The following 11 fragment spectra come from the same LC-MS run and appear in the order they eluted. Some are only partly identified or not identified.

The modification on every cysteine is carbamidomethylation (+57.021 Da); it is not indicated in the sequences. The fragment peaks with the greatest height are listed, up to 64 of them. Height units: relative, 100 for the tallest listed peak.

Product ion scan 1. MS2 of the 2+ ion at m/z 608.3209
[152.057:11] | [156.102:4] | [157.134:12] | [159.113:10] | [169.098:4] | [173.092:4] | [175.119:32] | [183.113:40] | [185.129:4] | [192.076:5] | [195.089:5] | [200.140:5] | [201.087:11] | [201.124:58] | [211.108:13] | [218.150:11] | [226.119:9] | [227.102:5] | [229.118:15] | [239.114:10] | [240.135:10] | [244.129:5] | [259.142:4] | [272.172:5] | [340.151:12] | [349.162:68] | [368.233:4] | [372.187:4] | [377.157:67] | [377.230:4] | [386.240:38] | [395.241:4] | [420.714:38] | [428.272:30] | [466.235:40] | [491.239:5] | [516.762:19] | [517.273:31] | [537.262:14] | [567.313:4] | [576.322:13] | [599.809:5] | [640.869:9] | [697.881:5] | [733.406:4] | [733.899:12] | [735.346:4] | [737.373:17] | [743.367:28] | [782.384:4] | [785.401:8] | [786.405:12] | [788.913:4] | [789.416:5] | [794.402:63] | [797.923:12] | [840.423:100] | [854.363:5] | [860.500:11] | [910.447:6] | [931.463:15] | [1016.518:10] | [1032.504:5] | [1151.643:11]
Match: unassigned

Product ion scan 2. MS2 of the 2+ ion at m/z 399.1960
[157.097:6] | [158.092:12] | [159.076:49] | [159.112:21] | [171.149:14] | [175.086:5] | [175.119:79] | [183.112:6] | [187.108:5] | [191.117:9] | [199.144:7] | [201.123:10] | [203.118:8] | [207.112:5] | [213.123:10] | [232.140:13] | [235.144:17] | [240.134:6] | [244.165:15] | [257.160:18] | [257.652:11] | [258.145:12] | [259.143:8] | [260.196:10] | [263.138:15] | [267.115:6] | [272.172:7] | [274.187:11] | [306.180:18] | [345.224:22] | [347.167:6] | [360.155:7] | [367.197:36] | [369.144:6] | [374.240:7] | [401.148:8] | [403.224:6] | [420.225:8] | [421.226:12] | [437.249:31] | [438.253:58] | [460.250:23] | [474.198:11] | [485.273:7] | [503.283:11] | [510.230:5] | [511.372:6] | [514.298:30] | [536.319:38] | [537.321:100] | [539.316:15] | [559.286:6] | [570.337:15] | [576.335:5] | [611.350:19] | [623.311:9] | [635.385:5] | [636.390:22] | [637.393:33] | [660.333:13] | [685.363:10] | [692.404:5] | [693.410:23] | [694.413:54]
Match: no reliable match

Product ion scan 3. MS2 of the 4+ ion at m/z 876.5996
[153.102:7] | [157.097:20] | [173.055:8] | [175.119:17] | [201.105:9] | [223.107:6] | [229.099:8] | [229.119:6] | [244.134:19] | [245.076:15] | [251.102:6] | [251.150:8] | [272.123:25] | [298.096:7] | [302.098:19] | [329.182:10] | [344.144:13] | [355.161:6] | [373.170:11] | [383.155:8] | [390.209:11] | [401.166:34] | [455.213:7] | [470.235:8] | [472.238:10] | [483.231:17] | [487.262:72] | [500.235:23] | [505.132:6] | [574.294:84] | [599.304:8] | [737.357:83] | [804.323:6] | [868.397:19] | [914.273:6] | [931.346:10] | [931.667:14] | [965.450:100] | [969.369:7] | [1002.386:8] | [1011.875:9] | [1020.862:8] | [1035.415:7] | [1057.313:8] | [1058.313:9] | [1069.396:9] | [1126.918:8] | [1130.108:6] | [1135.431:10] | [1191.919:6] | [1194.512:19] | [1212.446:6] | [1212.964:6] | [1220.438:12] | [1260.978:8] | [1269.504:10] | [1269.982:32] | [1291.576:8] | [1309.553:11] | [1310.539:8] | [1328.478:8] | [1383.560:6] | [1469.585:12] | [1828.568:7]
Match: unknown

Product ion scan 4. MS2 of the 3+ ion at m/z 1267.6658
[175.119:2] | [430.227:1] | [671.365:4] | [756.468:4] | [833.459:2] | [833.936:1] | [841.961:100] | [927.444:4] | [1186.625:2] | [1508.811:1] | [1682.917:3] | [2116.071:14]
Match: no confident match

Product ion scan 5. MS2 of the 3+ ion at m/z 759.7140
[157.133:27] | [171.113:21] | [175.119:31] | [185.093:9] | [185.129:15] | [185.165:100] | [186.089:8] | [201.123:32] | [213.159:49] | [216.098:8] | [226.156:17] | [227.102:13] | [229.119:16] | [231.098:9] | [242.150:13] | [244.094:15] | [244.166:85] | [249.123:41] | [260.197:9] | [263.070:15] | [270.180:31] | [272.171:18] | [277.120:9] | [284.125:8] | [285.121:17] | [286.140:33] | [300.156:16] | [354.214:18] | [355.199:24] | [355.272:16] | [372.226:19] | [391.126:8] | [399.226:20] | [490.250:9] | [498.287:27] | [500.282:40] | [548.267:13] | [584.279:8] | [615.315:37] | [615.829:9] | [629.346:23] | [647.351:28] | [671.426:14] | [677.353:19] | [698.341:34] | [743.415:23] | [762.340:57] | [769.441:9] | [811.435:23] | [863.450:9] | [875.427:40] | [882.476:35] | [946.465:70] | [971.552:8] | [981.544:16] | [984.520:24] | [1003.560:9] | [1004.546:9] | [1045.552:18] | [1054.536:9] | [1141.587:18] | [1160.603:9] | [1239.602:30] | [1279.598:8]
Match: no peptide assigned
Seems to contain ions of: VIGIDLGTTNSCVAIM[Oxidation]DGAQPK, charge 3, m/z 759.38; its peaks: 213.159 = b2; 244.166 = y2; 270.180 = b3; 372.226 = y3; 500.282 = y5; 762.340 = y7; 769.441 = b8; 875.427 = y8; 946.465 = y9

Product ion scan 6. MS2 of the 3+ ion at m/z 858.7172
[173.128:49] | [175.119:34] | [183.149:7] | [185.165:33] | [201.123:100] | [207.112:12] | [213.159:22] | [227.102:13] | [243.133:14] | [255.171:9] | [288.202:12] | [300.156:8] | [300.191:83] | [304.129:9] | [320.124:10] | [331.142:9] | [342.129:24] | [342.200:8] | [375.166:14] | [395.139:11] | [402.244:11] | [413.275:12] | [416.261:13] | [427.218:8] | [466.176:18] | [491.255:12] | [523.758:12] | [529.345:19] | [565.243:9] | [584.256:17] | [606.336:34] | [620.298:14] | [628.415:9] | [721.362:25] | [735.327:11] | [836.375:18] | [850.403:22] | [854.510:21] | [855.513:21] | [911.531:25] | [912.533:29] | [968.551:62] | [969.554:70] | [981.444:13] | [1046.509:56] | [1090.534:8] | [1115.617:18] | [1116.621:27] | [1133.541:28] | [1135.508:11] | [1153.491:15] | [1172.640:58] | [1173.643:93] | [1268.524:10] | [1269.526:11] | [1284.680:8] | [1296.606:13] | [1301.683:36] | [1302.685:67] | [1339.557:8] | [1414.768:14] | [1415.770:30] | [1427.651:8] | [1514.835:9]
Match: unassigned

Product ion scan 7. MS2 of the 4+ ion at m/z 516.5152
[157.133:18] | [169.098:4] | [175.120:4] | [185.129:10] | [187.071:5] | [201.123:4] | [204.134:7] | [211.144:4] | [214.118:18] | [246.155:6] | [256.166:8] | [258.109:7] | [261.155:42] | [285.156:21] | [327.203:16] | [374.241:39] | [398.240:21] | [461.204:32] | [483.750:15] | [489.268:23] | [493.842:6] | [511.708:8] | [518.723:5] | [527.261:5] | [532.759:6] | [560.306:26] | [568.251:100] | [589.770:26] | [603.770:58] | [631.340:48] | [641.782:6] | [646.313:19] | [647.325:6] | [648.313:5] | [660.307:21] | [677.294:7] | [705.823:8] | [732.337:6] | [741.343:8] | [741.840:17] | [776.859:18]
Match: no confident match

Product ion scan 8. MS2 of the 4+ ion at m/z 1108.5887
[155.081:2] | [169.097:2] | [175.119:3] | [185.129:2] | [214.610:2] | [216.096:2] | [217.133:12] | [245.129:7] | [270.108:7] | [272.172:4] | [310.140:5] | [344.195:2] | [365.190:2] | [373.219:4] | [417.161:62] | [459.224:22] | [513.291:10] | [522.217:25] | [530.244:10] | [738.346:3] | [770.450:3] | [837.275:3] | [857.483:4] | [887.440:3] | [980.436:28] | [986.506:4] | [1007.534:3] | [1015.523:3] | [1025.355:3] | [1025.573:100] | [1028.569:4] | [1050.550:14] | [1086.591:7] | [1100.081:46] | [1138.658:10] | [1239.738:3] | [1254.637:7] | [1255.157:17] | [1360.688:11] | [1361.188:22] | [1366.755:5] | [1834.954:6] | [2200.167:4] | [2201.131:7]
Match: no confident match

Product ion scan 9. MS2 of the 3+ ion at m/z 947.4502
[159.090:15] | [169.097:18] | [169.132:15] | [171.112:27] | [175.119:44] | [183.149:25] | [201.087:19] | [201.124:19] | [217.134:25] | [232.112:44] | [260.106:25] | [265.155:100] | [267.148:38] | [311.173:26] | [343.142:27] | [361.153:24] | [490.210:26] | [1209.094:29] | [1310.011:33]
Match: unassigned

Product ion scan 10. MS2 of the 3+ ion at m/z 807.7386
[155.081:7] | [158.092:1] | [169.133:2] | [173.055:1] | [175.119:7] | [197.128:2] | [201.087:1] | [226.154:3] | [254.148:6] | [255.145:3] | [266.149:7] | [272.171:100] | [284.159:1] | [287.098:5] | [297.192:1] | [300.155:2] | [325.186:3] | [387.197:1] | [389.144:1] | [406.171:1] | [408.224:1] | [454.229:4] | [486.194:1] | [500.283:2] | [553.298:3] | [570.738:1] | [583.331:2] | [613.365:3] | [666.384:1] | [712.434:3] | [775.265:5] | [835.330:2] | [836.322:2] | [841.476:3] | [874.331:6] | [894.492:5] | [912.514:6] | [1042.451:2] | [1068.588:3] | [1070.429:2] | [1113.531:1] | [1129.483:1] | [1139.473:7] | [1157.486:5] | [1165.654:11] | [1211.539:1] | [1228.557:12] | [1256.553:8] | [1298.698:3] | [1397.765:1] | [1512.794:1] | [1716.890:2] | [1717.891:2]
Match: not identified

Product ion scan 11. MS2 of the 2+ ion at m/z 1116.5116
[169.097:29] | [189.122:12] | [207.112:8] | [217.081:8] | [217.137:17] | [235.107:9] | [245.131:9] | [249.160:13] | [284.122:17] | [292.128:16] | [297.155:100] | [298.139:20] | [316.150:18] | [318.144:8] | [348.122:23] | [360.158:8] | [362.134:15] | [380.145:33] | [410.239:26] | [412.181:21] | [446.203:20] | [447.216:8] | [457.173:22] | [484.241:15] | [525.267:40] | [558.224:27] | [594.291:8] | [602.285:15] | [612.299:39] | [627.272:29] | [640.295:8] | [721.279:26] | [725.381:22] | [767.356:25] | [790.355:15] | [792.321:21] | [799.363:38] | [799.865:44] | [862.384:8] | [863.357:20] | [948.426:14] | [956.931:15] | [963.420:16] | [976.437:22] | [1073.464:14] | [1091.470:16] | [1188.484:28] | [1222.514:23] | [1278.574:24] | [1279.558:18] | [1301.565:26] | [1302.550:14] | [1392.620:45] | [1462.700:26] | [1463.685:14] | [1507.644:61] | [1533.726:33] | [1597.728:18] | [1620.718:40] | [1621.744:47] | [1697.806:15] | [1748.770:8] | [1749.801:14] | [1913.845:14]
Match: not identified

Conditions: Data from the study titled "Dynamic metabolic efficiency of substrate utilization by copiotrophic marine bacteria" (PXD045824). Organisms in this study: Alteromonas macleodii and Ruegeria pomeroyi DSS-3. Conditions of this sample: strain: DSS-3; material: cells; medium: acetate. Digestion enzyme: trypsin. Data were collected on Orbitrap Fusion.